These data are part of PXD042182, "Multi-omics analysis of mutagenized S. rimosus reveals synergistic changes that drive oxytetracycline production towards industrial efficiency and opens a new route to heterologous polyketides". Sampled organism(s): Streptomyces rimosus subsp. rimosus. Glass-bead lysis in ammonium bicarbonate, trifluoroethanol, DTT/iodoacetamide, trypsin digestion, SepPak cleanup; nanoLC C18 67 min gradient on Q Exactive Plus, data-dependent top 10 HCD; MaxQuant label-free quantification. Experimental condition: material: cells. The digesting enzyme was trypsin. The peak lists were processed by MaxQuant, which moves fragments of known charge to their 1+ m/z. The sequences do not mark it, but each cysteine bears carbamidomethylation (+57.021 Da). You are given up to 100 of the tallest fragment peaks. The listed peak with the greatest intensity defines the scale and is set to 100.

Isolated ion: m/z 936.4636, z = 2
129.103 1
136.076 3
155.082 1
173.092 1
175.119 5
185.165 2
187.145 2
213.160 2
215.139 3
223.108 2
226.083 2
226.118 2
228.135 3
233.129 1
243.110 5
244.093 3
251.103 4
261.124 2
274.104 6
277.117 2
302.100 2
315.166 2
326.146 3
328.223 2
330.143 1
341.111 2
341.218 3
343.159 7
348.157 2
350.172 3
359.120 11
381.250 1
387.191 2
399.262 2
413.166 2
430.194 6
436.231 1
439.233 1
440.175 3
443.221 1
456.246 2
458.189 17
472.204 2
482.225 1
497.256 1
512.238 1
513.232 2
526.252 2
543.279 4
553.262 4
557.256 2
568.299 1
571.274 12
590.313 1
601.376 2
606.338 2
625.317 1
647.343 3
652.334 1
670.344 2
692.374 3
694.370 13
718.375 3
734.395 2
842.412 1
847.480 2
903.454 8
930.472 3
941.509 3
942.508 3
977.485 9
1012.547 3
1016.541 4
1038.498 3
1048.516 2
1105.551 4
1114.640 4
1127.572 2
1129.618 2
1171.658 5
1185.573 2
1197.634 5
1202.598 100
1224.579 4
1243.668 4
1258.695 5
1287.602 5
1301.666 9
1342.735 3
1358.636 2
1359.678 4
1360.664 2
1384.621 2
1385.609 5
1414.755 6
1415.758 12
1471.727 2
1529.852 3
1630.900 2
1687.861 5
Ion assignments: imm. Y 136.076, int. PG 155.082, y1 175.119, int. VL-28 185.165, int. VL 213.160, int. PGA 226.118, int. AGV 228.135, int. DAG 244.093, a3 274.104, b3 302.100, b4-18 341.111, int. AGVL 341.218, b4 359.120, a5 430.194, b5-18 440.175, b5 458.189, a6 543.279, b6-18 553.262, b6 571.274, b7-18 652.334, b7 670.344, y5 694.370, y8 977.485, y9 1048.516, y10 1105.551, y11-17 1185.573, y11 1202.598, y12 1301.666, y13 1414.755
Top hit: DDAGVLVPGAPADYAVWR
Confidence: confident, 99%
Formula: C85H126N22O26
Theoretical neutral mass: 1870.9214 Da
Mass error: -4.7 ppm
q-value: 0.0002
Source protein: N-substituted formamide deformylase (nfdA, A0ABY3YWW7)
Observed mass: 1870.913 Da
Order not shown by the fragments: D1-A3, P11-D13, Y14-W17